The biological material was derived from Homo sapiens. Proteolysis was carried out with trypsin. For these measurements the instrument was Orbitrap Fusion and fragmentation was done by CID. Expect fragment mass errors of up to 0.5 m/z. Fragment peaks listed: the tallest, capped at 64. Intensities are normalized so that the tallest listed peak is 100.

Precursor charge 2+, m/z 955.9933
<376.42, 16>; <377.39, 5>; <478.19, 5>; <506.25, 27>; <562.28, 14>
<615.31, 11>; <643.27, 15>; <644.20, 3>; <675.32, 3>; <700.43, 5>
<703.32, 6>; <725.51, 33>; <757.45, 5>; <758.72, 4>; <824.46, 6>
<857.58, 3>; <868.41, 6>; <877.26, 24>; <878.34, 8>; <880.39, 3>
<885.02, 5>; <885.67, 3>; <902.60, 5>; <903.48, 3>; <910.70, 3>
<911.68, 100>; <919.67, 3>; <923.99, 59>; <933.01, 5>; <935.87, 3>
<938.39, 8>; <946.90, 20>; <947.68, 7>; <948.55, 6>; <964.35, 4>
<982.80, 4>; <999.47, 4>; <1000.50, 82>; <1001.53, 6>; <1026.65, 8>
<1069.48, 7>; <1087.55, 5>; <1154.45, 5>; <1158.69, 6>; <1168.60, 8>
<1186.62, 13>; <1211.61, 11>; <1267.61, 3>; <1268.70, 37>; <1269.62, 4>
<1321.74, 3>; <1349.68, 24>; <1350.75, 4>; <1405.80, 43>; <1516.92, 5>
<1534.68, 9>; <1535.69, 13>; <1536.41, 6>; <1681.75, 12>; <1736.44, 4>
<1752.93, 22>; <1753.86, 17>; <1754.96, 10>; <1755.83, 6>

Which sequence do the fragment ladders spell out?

The precursor sits at m/z 955.9933 with charge 2+, so the neutral mass is 1909.972 Da.

y series (read from the C-terminus; start 19.018, water plus a proton):
y1 376.42: +357.40 = K(+229.16)
y2 562.28: +185.86 = W
y3 725.51: +163.23 = Y
y4 824.46: +98.95 = V
y5 911.68: +87.22 = S
y6 1026.65: +114.97 = D
y8 1211.61: +184.96 = possibly A + N, or G + Q
y9 1268.70: +57.09 = G
y10 1405.80: +137.10 = H
y11 1534.68: +128.88 = E
Going from the last y ion to the whole peptide (MH+): 376.30 = F with the terminal +229.16

Reading the b ions from the N-terminus, with a proton (1.007) as the start:
b2 506.25: +505.24 = possibly E + F, or E + M(+15.99), or L/I + Y, after taking off the terminal +229.16
b3 643.27: +137.02 = H
b4 700.43: +57.16 = G
b5 757.45: +57.02 = G
b6 885.67: +128.22 = Q
b7 1000.50: +114.83 = D
b8 1087.55: +87.05 = S
b9 1186.62: +99.07 = V
b10 1349.68: +163.06 = Y
b11 1535.69: +186.01 = W
From: last b ion; to: whole peptide (MH+ - H2O); difference: 357.28 = K(+229.16)

The assignment is [TMT6plex]-FEHGGQDSVYWK[TMT6plex], and calculation gives its mass as 1909.973 Da.

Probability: 99%
Annotated peaks: y1 = 376.42 | a2 = 478.19 | b2 = 506.25 | y2 = 562.28 | a3 = 615.31 | b3 = 643.27 | b3 isotope = 644.20 | b4 = 700.43 | y10^2+ = 703.32 | y3 = 725.51 | b5 = 757.45 | y4 = 824.46 | a6 = 857.58 | b6-NH3 = 868.41 | b6 = 885.67 | y5 = 911.68 | precursor-H2O^2+ = 946.90 | b7 = 1000.50 | b7 isotope = 1001.53 | y6 = 1026.65 | b8-H2O = 1069.48 | b8 = 1087.55 | a9 = 1158.69 | b9-H2O = 1168.60 | b9 = 1186.62 | y8 = 1211.61 | y9 = 1268.70 | y9 isotope = 1269.62 | a10 = 1321.74 | b10 = 1349.68 | b10 isotope = 1350.75 | y10 = 1405.80 | y11-H2O = 1516.92 | y11 = 1534.68 | b11 = 1535.69